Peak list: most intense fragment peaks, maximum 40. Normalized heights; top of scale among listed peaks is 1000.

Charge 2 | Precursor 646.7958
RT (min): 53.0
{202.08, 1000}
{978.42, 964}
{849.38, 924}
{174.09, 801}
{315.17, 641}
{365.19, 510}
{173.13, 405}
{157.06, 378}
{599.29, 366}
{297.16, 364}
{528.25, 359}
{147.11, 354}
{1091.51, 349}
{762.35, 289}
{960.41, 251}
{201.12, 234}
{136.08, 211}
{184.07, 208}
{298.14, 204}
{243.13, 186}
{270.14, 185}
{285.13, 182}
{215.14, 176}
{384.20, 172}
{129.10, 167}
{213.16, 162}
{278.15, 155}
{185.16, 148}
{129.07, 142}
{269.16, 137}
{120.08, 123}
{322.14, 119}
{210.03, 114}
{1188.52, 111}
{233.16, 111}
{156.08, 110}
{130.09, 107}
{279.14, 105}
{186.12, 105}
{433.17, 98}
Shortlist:
  NSLESYAYSMK 0.99
Formula: C56H85N13O20S; Error: +1.2 ppm; Matched intensity: 80%; Residues the ladder does not order: N1-S2
Annotation: 147.11 y1, 278.15 y2, 365.19 y3, 528.25 y4, 599.29 y5, 762.35 y6, 849.38 y7, 978.42 y8, 1091.51 y9, 202.08 b2, 315.17 b3, 129.10 y1-H2O, 130.09 y1-NH3, 960.41 y8-H2O, 184.07 b2-H2O, 297.16 b3-H2O, 298.14 b3-NH3, 174.09 a2, 173.13 int. SL-CO, 201.12 int. SL, 215.14 int. LE-CO, 243.13 int. LE, 322.14 int. SYA, 136.08 Y immonium

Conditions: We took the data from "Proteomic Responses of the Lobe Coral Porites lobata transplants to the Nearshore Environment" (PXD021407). Taxonomy: Porites lobata. Conditions of this sample: material: coral fragment; extract: host S9 post-mitochondrial protein fraction, tryptic digest. Digestion enzyme: trypsin. Peptides were fragmented with HCD and the spectra were recorded on Q Exactive.